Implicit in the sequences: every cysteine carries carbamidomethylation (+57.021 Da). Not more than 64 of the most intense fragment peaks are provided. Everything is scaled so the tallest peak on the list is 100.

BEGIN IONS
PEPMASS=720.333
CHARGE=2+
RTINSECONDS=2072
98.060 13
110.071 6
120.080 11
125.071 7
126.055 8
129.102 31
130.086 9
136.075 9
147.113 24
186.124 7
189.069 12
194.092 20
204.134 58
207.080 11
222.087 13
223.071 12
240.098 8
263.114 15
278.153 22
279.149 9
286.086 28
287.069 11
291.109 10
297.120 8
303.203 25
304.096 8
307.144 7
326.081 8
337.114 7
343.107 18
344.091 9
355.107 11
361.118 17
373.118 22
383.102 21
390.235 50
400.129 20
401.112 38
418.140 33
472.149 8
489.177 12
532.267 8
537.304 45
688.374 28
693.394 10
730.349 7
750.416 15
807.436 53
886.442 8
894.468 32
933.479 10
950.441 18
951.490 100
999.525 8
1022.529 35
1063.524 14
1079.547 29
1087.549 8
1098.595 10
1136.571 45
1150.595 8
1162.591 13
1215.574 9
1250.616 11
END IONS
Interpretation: [Acetyl]-M[Oxidation]NGGAGSGGGVFSVGK - likely
Precursor neutral mass: 1438.651 Da
Interpreted peaks: 951.49 [y(11)+], 204.13 [y(2)+], 807.44 [y(9)+], 390.24 [y(4)+], 1136.57 [y(14)+], 537.30 [y(5)+], 401.11 [b(4)-NH3+], 1022.53 [y(12)+], 418.14 [b(4)+], 894.47 [y(10)+], 129.10 [y(1)-H2O+], 1079.55 [y(13)+], 286.09 [b(2)-H2O+], 303.20 [y(3)+], 147.11 [y(1)+], 400.13 [b(4)-H2O+], 343.11 [b(3)-H2O+], 361.12 [b(3)+], 750.42 [y(8)+], 489.18 [b(5)+], 1250.62 [y(15)+], 120.08 [Imm-F], 287.07 [b(2)-NH3+], 693.39 [y(7)+], 933.48 [y(11)-H2O+], 344.09 [b(3)-NH3+], 130.09 [y(1)-NH3+], 472.15 [b(5)-NH3+], 297.12 [b(3)-CH4SO+], 304.10 [b(2)+], 240.10 [b(2)-CH4SO+], 186.12 [y(2)-H2O+]

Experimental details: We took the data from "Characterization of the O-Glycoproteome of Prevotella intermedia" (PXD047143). Taxon: Prevotella intermedia ATCC 25611 = DSM 20706. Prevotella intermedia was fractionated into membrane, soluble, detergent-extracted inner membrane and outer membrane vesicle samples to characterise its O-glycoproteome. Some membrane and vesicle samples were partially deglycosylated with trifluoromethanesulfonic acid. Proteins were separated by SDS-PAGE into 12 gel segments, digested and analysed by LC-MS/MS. The sample: strain: ATCC 25611. The peptides come from proteins digested with trypsin. Data acquired on Orbitrap Fusion Lumos.